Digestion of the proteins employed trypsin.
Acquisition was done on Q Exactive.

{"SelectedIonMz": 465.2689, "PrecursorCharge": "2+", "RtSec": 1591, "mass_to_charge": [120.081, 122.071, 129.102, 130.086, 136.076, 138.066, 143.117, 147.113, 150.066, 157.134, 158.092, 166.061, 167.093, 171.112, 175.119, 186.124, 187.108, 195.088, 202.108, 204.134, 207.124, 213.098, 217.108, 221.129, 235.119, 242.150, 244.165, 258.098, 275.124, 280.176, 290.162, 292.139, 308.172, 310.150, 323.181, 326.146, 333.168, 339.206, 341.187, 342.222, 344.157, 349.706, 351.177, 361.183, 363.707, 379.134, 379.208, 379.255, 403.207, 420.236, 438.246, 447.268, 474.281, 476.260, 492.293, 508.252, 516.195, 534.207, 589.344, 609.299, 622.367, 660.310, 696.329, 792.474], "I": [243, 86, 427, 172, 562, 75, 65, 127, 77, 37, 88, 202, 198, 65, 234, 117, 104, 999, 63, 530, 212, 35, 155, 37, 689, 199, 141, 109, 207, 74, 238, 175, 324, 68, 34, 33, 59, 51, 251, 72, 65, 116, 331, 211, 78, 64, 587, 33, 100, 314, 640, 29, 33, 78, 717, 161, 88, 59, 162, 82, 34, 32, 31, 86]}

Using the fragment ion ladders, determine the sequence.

The precursor ion at m/z 465.2689 carries charge 2+, so its neutral mass is 928.523 Da.

Reading the y ions from the C-terminus, with water plus a proton (19.018) as the start:
y1 147.113: +128.095 = K
y2 204.134: +57.021 = G
y4 438.246: +234.112 = a gap that fits A + Y, or F + S, or H + P (order open)
y6 622.367: +184.121 = a gap that fits A + L/I (order open)
y8 792.474: +170.107 = a gap that fits A + V, or G + L/I (order open)
Gap from the last y ion to MH+: 137.06 = H

b ladder as read from the N-terminus, with a proton (1.007) as the base:
b2 195.088: +194.081 = a gap that fits G + H (order open)
b3 308.172: +113.084 = L/I
b4 379.208: +71.036 = A
b5 492.293: +113.085 = L/I
b6 589.344: +97.051 = P
Gap between the last b ion and the whole peptide (MH+, less water): 322.18 = a gap, not read here

Joining the ladders at b 195.088 and y 792.474: 57.02 = G
Joining the ladders at b 589.344 and y 204.134: 137.06 = H

The matched peptide is HGIAIPHGK, calculated mass 928.524 Da. Telling L from I takes more than these masses.

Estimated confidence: confident
Fragment assignments:
  147.113 y1
  204.134 y2
  438.246 y4
  622.367 y6
  792.474 y8
  195.088 b2
  308.172 b3
  379.208 b4
  492.293 b5
  589.344 b6
  363.707 b7 2+
  129.102 y1-H2O
  130.086 y1-NH3
  186.124 y2-H2O
  187.108 y2-NH3
  323.181 y3-H2O
  420.236 y4-H2O
  290.162 b3-H2O
  474.281 b5-H2O
  167.093 a2
  280.176 a3
  143.117 internal-GI-CO
  171.112 internal-GI
  207.124 internal-PH-CO
  235.119 internal-PH
  242.150 internal-GIA
  292.139 internal-PHG